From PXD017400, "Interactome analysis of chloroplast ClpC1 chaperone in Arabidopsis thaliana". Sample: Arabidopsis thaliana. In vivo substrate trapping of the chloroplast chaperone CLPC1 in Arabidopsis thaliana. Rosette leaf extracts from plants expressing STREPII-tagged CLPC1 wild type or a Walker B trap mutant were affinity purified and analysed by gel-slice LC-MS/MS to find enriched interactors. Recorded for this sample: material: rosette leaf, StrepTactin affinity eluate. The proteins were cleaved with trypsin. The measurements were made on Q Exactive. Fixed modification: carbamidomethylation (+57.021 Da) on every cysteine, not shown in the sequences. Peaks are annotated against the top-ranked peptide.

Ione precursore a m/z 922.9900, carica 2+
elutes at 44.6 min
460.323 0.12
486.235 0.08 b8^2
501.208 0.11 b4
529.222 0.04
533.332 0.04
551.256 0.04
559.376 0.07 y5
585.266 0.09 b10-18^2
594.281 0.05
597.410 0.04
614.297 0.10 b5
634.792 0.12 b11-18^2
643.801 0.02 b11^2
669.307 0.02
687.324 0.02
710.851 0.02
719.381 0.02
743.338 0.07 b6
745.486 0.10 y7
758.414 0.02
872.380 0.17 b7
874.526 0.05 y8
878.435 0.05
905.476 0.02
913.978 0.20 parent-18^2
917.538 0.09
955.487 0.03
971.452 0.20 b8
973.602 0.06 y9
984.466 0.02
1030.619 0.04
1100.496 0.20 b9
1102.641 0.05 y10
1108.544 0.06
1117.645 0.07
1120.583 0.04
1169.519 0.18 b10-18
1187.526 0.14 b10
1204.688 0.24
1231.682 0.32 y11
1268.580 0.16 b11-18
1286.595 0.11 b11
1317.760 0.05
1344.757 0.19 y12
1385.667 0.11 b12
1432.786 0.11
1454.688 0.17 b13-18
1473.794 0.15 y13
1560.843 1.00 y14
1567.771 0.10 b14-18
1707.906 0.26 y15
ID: HFSEIEEVESVVSLLK [99%]
Calculated mass: 1843.9567 Da; Error: +4.7 ppm; Intensity explained: 79%; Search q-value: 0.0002; Precursor neutral mass: 1843.965 Da; Order not shown by the fragments: S13-K16